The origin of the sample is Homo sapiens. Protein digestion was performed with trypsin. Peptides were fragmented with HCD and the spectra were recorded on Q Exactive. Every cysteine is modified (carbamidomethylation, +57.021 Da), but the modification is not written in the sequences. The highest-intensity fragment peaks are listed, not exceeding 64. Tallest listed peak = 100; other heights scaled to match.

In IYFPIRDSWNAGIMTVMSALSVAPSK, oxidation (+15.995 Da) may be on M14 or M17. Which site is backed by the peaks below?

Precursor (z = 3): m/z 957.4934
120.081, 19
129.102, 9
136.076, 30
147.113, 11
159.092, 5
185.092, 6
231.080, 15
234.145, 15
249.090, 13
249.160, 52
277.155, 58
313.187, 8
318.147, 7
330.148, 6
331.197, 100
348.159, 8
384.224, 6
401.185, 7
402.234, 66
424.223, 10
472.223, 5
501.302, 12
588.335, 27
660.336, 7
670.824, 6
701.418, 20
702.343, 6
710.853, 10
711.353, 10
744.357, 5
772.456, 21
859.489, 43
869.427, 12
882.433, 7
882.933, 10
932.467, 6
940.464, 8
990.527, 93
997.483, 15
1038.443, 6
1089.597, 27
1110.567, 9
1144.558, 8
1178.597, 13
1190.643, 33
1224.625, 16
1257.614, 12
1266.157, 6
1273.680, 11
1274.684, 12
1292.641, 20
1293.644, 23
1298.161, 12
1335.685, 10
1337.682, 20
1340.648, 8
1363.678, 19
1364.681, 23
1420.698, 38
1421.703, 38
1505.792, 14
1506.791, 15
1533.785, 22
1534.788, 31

The peptide is IYFPIRDSWNAGIM(+15.99)TVMSALSVAPSK; the site is M14. y10 at 990.527, y11 at 1089.597 and y12 at 1190.643: consistent with M14, not with M17.

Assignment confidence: very strong
Labelled peaks:
331.20,y3
990.53,y10
402.23,y4
277.16,b2
249.16,a2
859.49,y9
1421.70,b12 isotope
1420.70,b12
1190.64,y12
1534.79,b13 isotope
136.08,immonium Y
588.34,y6
1089.60,y11
1293.64,b10 isotope
1364.68,b11 isotope
1533.79,b13
772.46,y8
701.42,y7
1292.64,b10
1337.68,y13
120.08,immonium F
1363.68,b11
231.08,M(+15.99)T-H2O internal
234.15,y2
1506.79,a13 isotope
997.48,b17-H2O++
1505.79,a13
1178.60,b9
249.09,M(+15.99)T internal
1274.68,y13-CH4SO isotope
501.30,y5
147.11,y1
1273.68,y13-CH4SO
711.35,b12++ isotope
710.85,b12++
424.22,b3
882.93,b15-H2O++ isotope
1335.69,a11
129.10,y1-H2O
348.16,M(+15.99)TV internal
313.19,y3-H2O
660.34,y13-H2O++
882.43,b15-H2O++
318.15,GIM(+15.99) internal
702.34,b12-NH3++
330.15,M(+15.99)TV-H2O internal
384.22,y4-H2O
185.09,PS internal
159.09,immonium W